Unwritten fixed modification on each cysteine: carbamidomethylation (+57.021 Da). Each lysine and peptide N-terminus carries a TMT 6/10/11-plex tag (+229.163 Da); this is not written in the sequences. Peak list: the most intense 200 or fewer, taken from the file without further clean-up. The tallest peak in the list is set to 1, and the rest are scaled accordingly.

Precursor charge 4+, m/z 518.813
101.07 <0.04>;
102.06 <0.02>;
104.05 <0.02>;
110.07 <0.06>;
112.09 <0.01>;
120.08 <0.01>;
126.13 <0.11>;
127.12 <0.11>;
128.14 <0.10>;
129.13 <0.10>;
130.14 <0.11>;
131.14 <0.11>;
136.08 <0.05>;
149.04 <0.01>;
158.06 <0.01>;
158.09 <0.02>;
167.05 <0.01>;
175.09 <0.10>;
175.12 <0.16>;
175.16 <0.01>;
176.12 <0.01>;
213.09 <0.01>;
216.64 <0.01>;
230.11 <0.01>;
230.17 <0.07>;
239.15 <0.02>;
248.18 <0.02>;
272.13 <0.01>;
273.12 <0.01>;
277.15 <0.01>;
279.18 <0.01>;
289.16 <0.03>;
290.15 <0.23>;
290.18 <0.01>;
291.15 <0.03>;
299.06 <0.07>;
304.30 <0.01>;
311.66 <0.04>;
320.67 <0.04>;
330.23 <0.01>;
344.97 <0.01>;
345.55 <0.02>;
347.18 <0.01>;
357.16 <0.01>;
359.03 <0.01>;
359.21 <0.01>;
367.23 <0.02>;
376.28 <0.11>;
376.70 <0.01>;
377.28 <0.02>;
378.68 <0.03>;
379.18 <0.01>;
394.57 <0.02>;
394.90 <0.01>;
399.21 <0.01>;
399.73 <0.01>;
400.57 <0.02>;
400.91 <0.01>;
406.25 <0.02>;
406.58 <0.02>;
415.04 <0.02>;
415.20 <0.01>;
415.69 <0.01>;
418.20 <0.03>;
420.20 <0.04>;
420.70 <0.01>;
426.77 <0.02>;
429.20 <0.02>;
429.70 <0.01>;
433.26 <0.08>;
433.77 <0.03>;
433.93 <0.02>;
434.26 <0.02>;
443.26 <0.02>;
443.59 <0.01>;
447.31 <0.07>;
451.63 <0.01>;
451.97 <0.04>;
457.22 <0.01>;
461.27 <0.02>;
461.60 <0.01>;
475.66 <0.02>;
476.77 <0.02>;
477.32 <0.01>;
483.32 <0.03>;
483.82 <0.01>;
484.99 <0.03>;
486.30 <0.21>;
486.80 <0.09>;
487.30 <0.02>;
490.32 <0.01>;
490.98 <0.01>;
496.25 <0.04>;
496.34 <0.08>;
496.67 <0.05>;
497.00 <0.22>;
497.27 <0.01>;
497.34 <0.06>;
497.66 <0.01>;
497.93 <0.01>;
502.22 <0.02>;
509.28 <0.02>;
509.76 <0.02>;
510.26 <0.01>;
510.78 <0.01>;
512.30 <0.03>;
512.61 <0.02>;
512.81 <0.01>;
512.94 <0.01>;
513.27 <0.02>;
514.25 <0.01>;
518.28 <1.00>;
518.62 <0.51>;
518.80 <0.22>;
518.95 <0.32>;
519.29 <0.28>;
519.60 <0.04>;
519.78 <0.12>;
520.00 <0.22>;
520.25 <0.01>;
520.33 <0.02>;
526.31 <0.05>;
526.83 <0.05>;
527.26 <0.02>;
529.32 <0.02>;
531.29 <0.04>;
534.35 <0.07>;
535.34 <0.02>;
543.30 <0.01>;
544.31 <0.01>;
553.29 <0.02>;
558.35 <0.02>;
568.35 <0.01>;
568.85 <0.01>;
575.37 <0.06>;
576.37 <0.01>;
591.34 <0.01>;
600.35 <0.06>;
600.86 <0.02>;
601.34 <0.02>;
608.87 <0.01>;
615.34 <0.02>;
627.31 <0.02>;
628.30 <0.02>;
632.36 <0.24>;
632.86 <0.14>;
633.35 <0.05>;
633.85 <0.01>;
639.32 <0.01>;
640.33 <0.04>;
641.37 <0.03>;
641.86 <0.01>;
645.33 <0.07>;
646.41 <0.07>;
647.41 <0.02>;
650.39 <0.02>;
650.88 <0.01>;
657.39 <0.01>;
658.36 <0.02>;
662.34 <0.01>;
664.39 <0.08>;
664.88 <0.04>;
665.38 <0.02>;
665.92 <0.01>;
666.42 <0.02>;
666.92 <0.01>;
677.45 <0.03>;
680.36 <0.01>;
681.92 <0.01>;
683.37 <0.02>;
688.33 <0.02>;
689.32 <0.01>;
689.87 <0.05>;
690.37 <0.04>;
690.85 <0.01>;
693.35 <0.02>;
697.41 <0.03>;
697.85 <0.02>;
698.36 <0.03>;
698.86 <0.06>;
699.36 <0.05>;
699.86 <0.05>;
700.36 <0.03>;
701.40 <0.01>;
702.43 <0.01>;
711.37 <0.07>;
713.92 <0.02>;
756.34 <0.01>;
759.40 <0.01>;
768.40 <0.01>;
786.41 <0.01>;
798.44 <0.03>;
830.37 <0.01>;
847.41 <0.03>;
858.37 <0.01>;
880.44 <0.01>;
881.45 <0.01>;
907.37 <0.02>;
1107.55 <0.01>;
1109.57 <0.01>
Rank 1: KHQISM(ox)QVAQAK, probability 98%
Modifications: oxidation on M6
Formula: C82[13C]12H161N22[15N]3O24S
Monoisotopic mass: 2071.2181 Da
Bond coverage: 9 of 11
Protein match: 1-acyl-sn-glycerol-3-phosphate acyltransferase delta (Agpat4, Q924S1)
Location: 184-195
Protein's organism: Rattus norvegicus
Observed mass: 2071.223 Da
Order not shown by the fragments: K1-Q3
Marked peaks:
101.07	imm Q
104.05	imm M
110.07	imm H
126.13	reporter ion
127.12	reporter ion
128.14	reporter ion
129.13	reporter ion
130.14	reporter ion
131.14	reporter ion
230.17	whole tag
376.28	y1
377.28	y1 M+1
400.57	b6+++
426.77	b3++
443.26	b7+++
447.31	y2
483.32	b4++
526.83	b5++
558.35	y3-NH3
575.37	y3
591.34	b6-H2O++
600.35	b6++
600.86	b6++ M+1
646.41	y4
664.39	b7++
664.88	b7++ M+1
665.38	b7++ M+2
713.92	b8++

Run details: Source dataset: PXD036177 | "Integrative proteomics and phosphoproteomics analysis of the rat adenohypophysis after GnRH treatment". Sample origin: Rattus norvegicus. Recorded for this sample: material: adenohypophysis; multiplexed conditions: negative control and GnRH (gonadorelin) treated. The peptides come from proteins digested with trypsin. The instrument was Q Exactive HF, and the fragmentation method was HCD.